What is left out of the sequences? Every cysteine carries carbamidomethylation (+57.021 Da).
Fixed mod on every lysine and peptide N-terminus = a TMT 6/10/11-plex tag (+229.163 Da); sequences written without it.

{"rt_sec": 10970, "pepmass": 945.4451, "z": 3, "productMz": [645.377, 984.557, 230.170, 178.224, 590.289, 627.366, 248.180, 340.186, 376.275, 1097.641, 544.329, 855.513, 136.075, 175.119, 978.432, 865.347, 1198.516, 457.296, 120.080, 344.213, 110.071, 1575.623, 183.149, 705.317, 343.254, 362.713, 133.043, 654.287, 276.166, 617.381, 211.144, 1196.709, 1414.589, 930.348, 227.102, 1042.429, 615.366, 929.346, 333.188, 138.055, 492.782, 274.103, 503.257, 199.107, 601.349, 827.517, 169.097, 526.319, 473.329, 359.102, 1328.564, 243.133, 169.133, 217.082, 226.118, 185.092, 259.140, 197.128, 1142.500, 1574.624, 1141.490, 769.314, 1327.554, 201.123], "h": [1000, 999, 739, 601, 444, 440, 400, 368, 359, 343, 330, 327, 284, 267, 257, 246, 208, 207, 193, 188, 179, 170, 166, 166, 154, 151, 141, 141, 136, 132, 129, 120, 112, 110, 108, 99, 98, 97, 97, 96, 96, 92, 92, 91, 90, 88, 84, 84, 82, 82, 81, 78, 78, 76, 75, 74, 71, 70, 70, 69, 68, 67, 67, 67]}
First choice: NLSTPLELVCSEGYLCDSGSM[+15.9949]TR
Estimated probability: 99%
Modified residues: oxidation on M21
Chemical formula: C114[13C]4H193N30[15N]O43S3
Precursor mass error: -0.0 ppm
Intensity explained: 74%
Cleavages seen: 14 of 22
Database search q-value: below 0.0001
Source protein: E3 ubiquitin-protein ligase RNF213 (Rnf213, E9Q555)
Protein positions: 3838-3860
Protein's organism: Mus musculus
Order not fixed by the main ion series: P5-L6, C10-Y14, S18-M21
Ions assigned:
645.377: b4
984.557: b7
230.170: cleaved tag
590.289: y6-CH4SO
627.366: b4-H2O
340.186: internal PLE
1097.641: b8
544.329: b3
855.513: b6
136.075: imm Y
175.119: y1
978.432: y9-CH4SO
865.347: y8-CH4SO
1198.516: y11-CH4SO
457.296: b2
344.213: b1
183.149: internal PL-CO
705.317: y7-CH4SO
133.043: imm C(cam)
654.287: y6
276.166: y2
617.381: a4
211.144: internal PL
1196.709: b9
1414.589: y13-CH4SO
930.348: y8 iso1
1042.429: y9
929.346: y8
274.103: internal SEG
503.257: y5-CH4SO
199.107: internal TP
827.517: a6
526.319: b3-H2O
1328.564: y12-CH4SO iso1
243.133: internal LE
217.082: internal SE
259.140: y2-NH3
1142.500: y10-CH4SO iso1
1574.624: y14-CH4SO
1141.490: y10-CH4SO
769.314: y7
1327.554: y12-CH4SO
201.123: internal LS

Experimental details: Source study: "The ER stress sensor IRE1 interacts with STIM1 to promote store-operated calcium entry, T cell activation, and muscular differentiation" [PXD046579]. Species: Mus musculus. Lysis, trypsin digestion, TMT labelling, pooling, Fe-NTA phosphopeptide enrichment; nanoLC C18 180 min gradient on Orbitrap Fusion Lumos, DDA with HCD MS2 in Orbitrap. Sample details: strain: mouse embryonic fibroblasts; material: cells; medium: 25 mM glucose medium; extract: Fe-NTA phosphopeptide enrichment; mixed genotypes: IRE1 knockout and IRE1 knockout with IRE1-HA re-expression. Proteins were cut into peptides with trypsin. Instrument: Orbitrap Fusion Lumos (fragmentation by HCD).